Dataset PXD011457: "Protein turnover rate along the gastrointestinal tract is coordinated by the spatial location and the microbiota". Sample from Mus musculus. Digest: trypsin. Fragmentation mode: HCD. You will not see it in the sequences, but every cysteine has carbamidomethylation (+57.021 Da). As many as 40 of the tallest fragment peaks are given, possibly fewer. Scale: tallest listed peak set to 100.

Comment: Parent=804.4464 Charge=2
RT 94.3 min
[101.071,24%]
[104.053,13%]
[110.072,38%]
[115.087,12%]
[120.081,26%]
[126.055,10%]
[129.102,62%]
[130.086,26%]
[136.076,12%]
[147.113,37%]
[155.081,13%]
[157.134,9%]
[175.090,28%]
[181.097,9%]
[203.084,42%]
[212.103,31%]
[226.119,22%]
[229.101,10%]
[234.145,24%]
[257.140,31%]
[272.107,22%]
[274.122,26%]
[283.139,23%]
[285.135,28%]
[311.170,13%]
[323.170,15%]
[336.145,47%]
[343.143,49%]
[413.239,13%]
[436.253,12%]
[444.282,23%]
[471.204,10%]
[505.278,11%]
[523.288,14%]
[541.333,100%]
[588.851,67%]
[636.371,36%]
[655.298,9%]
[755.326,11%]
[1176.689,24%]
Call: MAASAPPQISLPPLSK - 90%
Modifications: none; Formula: C72H122N18O21S; Calculated mass: 1606.8753 Da; Precursor error: +1.9 ppm; Matched intensity: 63%; Bonds covered: 7 of 15; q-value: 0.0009; Source protein: Ras-responsive element-binding protein 1 (Rreb1, Q3UH06); Residues: 474-489; Taxon: Mus musculus; Observed mass: 1606.878 Da
Identified fragments:
[101.071,24%] <imm Q>
[104.053,13%] <imm M>
[110.072,38%] <unassigned>
[115.087,12%] <unassigned>
[120.081,26%] <unassigned>
[126.055,10%] <unassigned>
[129.102,62%] <y1-H2O>
[130.086,26%] <y1-NH3>
[136.076,12%] <unassigned>
[147.113,37%] <y1>
[155.081,13%] <unassigned>
[157.134,9%] <unassigned>
[175.090,28%] <a2>
[181.097,9%] <unassigned>
[203.084,42%] <b2>
[212.103,31%] <unassigned>
[226.119,22%] <int(PQ)>
[229.101,10%] <unassigned>
[234.145,24%] <y2>
[257.140,31%] <unassigned>
[272.107,22%] <unassigned>
[274.122,26%] <b3>
[283.139,23%] <unassigned>
[285.135,28%] <unassigned>
[311.170,13%] <unassigned>
[323.170,15%] <int(PPQ)>
[336.145,47%] <unassigned>
[343.143,49%] <b4-H2O>
[413.239,13%] <unassigned>
[436.253,12%] <int(PPQI)>
[444.282,23%] <y4>
[471.204,10%] <unassigned>
[505.278,11%] <unassigned>
[523.288,14%] <int(PPQIS)>
[541.333,100%] <y5>
[588.851,67%] <y11 2+>
[636.371,36%] <int(PPQISL)>
[655.298,9%] <unassigned>
[755.326,11%] <unassigned>
[1176.689,24%] <y11>